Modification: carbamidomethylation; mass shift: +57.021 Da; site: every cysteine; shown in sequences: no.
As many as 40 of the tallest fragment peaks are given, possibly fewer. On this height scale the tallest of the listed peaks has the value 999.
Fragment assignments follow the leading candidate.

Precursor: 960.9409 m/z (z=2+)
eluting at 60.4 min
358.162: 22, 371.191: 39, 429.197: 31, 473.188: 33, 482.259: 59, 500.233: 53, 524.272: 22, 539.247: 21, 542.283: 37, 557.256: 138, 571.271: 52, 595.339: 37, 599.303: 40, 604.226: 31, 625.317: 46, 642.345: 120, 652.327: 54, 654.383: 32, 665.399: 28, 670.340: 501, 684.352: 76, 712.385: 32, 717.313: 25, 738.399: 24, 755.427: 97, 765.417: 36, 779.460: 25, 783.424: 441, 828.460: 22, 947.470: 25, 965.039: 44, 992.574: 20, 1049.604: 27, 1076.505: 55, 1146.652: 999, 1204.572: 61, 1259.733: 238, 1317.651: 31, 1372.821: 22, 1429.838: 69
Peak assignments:
358.16 → b3
473.19 → b4
604.23 → b5
717.31 → b6
947.47 → y8
1076.51 → y9
1204.57 → y10
1317.65 → y11
Possible peptides:
  DELDMLQEENDSILEK	0.90
Modifications: none
Calculated mass: 1919.8670 Da
Matched intensity: 7%
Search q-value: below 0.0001
Precursor neutral mass: 1919.867 Da
Order taken from the database: D1-L3, E9-K16

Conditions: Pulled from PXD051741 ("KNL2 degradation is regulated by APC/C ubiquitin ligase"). Source organism: Arabidopsis thaliana. The sample was digested using trypsin. Mass spectrometer: maXis.